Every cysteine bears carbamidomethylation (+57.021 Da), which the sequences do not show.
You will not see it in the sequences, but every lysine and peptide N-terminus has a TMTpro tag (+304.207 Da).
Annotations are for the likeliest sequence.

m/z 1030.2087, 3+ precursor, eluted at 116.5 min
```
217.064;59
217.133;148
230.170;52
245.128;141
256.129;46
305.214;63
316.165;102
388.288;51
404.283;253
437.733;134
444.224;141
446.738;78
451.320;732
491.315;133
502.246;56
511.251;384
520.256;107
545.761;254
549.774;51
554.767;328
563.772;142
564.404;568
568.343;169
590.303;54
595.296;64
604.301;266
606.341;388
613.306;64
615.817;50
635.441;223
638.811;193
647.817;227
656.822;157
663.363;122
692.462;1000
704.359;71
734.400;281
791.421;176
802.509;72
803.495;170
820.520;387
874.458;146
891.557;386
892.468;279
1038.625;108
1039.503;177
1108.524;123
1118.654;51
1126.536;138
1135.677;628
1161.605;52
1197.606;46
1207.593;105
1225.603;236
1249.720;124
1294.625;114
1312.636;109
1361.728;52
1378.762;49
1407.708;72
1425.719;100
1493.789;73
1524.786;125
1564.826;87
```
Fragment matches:
217.13 int PF-CO
245.13 int PF
305.21 whole tag
316.17 int PFA
404.28 b1
444.22 int PFAQ
451.32 y1
491.32 b2
564.40 y2
568.34 y8^2+
606.34 b3
635.44 y3
663.36 b4
692.46 y4
734.40 b5
791.42 b6
803.50 y5-NH3
820.52 y5
874.46 b7-H2O
891.56 y6
892.47 b7
1038.63 y7
1039.50 b8
1108.52 b9-H2O
1118.65 y8-NH3
1126.54 b9
1135.68 y8
1161.61 b10-CH4SO
1197.61 a10
1207.59 b10-H2O
1225.60 b10
1249.72 y9
1294.63 b11-H2O
1312.64 b11
1361.73 y10-NH3
1378.76 y10
1407.71 b12-H2O
1425.72 b12
1493.79 y11
1524.79 b13
1564.83 y12
Peptide: VSN[Deamidated]GAGTM[Oxidation]SVSLVADENPFAQGALK 99%
Modifications: deamidation on N3 and oxidation on M8
Molecular formula: C121[13C]14H220N30[15N]4O45S
Calculated mass: 3087.6044 Da
Bonds covered: 24 of 24
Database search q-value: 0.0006
Observed mass: 3087.604 Da
Residues whose order the peaks leave open: none

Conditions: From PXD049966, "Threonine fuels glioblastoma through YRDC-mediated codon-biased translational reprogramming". Sample species: Homo sapiens. Sample conditions: strain: GSC456; material: glioblastoma stem cells; health: glioblastoma; fraction: 04. The digesting enzyme was trypsin. Instrument: Orbitrap Fusion Lumos; fragmentation: HCD.